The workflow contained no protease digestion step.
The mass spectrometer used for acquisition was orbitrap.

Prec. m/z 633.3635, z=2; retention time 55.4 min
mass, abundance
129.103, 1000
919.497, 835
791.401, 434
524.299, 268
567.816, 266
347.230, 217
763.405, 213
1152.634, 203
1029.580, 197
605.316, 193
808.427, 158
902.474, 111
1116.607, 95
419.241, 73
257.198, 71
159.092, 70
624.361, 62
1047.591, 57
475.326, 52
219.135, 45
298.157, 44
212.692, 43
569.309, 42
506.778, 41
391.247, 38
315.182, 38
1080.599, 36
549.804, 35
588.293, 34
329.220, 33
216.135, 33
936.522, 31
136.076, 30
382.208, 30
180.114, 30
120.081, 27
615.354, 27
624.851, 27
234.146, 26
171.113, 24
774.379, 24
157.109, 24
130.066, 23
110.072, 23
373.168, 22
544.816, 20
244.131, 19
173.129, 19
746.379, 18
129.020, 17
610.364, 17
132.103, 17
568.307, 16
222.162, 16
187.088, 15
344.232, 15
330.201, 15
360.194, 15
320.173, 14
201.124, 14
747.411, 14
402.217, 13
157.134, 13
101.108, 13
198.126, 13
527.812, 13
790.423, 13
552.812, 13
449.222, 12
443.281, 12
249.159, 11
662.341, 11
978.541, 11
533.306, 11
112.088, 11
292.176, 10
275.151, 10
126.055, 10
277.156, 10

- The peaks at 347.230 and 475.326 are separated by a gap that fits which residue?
  Difference 128.096, in line with lysine (K) (residue mass 128.095).

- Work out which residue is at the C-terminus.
  L/I (leucine or isoleucine).

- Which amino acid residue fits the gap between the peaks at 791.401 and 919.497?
  Observed 128.096, residue mass 128.095, matched to lysine (K).

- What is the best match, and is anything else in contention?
  RYVWWKKSL
Confidence in the match: very strong, 99%

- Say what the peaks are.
  * 919.497 = b6
* 791.401 = b5
* 524.299 = b7 2+
* 567.816 = b8 2+
* 347.230 = y3
* 763.405 = a5
* 1029.580 = b7-H2O
* 605.316 = b4
* 902.474 = b6-NH3
* 1116.607 = b8-H2O
* 419.241 = b3
* 257.198 = internal KK
* 159.092 = imm. W
* 624.361 = p-H2O 2+
* 1047.591 = b7
* 475.326 = y4
* 219.135 = y2
* 391.247 = a3
* 315.182 = internal WK
* 588.293 = b4-NH3
* 329.220 = y3-H2O
* 216.135 = internal KS
* 136.076 = imm. Y
* 624.851 = p-NH3 2+
* 774.379 = b5-NH3
* 373.168 = internal WW
* 132.103 = y1
* 344.232 = internal KKS
* 330.201 = y3-NH3
* 320.173 = b2
* 201.124 = y2-H2O
* 402.217 = b3-NH3
* 101.108 = imm. K
* 198.126 = internal KS-H2O
* 449.222 = internal YVW
* 443.281 = internal WKK
* 112.088 = imm. R-NH3
* 292.176 = a2

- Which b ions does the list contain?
  b2, b3, b4, b5, b6, b7 and b8.

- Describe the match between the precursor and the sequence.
  The deviation from the calculated m/z of 633.3613 is +3.5 ppm.